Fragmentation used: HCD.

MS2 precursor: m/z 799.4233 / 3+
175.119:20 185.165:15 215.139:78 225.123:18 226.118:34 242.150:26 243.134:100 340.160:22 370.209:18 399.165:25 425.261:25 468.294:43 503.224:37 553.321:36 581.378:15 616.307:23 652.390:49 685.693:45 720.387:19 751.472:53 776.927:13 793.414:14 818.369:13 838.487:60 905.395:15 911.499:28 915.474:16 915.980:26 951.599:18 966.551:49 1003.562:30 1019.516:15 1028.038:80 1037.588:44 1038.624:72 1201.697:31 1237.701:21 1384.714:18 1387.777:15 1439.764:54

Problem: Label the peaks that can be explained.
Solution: 175.119: y(1); 425.261: y(3); 553.321: y(4); 652.390: y(5); 838.487: y(7); 966.551: y(8); 1037.588: y(9); 1237.701: y(11); 1439.764: y(13); 720.387: y(13) 2+; 776.927: y(14) 2+; 915.474: y(16) 2+; 1028.038: y(18) 2+; 685.693: y(18) 3+; 243.134: b(2); 1019.516: y(18)-NH3 2+; 225.123: b(2)-H2O; 215.139: a(2); 793.414: p-H2O 3+; 226.118: PQ internal; 340.160: PQN internal; 503.224: PQNY internal; 616.307: PQNYI internal; 915.980: y(16) 2+ iso1

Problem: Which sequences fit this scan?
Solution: ELVPQNYISDSLAQSVVQHLR (99%)